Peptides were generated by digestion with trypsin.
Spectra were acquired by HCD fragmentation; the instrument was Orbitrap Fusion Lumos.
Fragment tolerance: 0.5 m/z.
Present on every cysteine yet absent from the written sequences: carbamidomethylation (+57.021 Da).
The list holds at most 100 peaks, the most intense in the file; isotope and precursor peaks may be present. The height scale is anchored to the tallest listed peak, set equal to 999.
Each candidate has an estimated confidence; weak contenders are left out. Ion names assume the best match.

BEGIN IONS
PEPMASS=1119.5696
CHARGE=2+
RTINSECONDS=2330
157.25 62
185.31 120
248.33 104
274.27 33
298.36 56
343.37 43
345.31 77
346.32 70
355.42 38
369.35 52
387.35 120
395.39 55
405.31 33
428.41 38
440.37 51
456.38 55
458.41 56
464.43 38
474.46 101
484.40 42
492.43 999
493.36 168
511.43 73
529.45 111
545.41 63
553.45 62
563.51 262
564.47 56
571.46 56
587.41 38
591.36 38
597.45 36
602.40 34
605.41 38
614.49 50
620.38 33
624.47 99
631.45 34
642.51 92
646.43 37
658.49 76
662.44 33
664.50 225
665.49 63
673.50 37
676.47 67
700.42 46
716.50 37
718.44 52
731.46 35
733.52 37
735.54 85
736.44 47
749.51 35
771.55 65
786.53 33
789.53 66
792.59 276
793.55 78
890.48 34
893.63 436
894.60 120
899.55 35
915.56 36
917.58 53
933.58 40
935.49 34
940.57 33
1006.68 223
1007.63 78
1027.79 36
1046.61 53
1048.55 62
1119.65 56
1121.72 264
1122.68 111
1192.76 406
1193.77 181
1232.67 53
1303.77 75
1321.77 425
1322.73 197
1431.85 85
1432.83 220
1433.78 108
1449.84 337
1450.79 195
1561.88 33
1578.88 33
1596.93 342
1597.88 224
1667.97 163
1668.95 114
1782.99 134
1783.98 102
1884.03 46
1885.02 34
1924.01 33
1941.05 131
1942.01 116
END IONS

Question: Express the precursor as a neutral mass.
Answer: That works out to 2237.125 Da: (m/z − 1.00728) × 2.

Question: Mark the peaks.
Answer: y2 248.33; y3 395.39; y4 492.43; y5 563.51; y6 664.50; y7 735.54; y8 792.59; y9 893.63; y10 1006.68; y11 1121.72; y12 1192.76; y13 1321.77; y14 1449.84; y15 1596.93; y16 1667.97; y17 1782.99; y18 1884.03; y19 1941.05; y20++ 1027.79; b2 185.31; b3 298.36; b4 355.42; b5 456.38; b6 571.46; b7 642.51; b8 789.53; b9 917.58; b10 1046.61; b12 1232.67; y4-H2O 474.46; y5-H2O 545.41; y6-H2O 646.43; y7-NH3 718.44; y13-H2O 1303.77; y14-H2O 1431.85; y14-NH3 1432.83; y15-H2O 1578.88; y19-NH3 1924.01; b6-H2O 553.45; b7-H2O 624.47; b8-H2O 771.55; b9-H2O 899.55; a2 157.25; a5 428.41; a7 614.49; y4 iso1 493.36; y5 iso1 564.47; y6 iso1 665.49; y7 iso1 736.44; y8 iso1 793.55; y9 iso1 894.60; y10 iso1 1007.63; y11 iso1 1122.68; y12 iso1 1193.77; y13 iso1 1322.73; y14-NH3 iso1 1433.78; y14 iso1 1450.79; y15 iso1 1597.88; y16 iso1 1668.95; y17 iso1 1783.98; y18 iso1 1885.02; y19 iso1 1942.01

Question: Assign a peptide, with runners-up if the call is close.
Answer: ALIGTDAFQEADITGATAPFTK
Confidence: secure